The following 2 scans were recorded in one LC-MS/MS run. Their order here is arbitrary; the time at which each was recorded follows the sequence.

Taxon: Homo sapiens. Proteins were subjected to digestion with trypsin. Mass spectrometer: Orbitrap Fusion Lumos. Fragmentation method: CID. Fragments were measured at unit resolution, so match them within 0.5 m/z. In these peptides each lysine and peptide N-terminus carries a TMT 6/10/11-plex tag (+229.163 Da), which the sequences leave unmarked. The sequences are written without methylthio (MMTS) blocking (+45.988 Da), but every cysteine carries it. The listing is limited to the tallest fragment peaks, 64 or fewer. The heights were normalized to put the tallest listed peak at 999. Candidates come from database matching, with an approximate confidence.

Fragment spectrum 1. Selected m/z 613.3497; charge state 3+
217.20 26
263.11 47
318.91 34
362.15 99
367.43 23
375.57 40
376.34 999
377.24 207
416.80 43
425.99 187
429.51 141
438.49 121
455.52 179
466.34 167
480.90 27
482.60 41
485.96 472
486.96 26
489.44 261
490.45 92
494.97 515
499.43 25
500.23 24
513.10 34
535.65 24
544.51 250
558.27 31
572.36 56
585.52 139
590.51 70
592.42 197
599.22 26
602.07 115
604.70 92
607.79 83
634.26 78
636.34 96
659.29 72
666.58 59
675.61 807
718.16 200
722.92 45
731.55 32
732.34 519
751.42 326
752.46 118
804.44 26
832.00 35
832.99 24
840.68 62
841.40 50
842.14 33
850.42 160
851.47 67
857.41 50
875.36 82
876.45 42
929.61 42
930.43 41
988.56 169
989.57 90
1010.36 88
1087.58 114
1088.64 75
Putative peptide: SQTIDTIVDM[Oxidation]IK
Chance of being right: 0.99
Lower-ranked matches: none in contention
Marked peaks: {"376.34": "y1", "377.24": "y1 M+1", "425.99": "y5²⁺", "429.51": "b6-H2O²⁺", "438.49": "b6²⁺", "485.96": "b7-H2O²⁺", "489.44": "y2", "490.45": "y2 M+1", "494.97": "b7²⁺", "544.51": "b8²⁺", "590.51": "y8²⁺", "602.07": "b9²⁺", "636.34": "y3", "659.29": "b4", "675.61": "b10²⁺", "722.92": "b11-H2O²⁺", "732.34": "b11²⁺", "751.42": "y4", "752.46": "y4 M+1", "850.42": "y5", "851.47": "y5 M+1", "857.41": "b6-H2O", "875.36": "b6", "876.45": "b6 M+1", "988.56": "b7", "989.57": "b7 M+1", "1087.58": "b8", "1088.64": "b8 M+1"}
Recorded at 83.8 min

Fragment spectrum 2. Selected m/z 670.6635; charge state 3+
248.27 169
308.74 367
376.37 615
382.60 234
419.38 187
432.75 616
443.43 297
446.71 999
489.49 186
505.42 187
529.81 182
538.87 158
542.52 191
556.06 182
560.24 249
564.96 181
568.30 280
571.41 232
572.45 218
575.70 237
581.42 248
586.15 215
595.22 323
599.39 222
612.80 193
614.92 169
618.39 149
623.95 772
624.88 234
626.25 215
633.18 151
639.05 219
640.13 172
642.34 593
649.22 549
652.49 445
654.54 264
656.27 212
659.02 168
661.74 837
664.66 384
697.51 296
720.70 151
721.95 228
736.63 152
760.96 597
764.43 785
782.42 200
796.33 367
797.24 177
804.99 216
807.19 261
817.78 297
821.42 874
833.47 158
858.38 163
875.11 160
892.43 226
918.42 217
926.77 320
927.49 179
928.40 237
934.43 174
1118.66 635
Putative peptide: DRDFEPSLGPVCPFR
Chance of being right: 0.99
Lower-ranked matches: none in contention
Marked peaks: {"308.74": "b3²⁺", "382.60": "b4²⁺ or y6²⁺", "419.38": "y3", "446.71": "b5²⁺", "529.81": "b7-H2O²⁺", "538.87": "b7²⁺", "560.24": "y10²⁺", "568.30": "y4", "595.22": "b8²⁺", "599.39": "b3-NH3", "623.95": "b9²⁺", "649.22": "y5-H2O", "664.66": "parent-H2O³⁺", "721.95": "b11²⁺", "764.43": "y6", "796.33": "b12²⁺", "821.42": "y7", "833.47": "y14²⁺", "892.43": "b5", "918.42": "b14²⁺", "934.43": "y8", "1118.66": "y10"}
Recorded at 82.0 min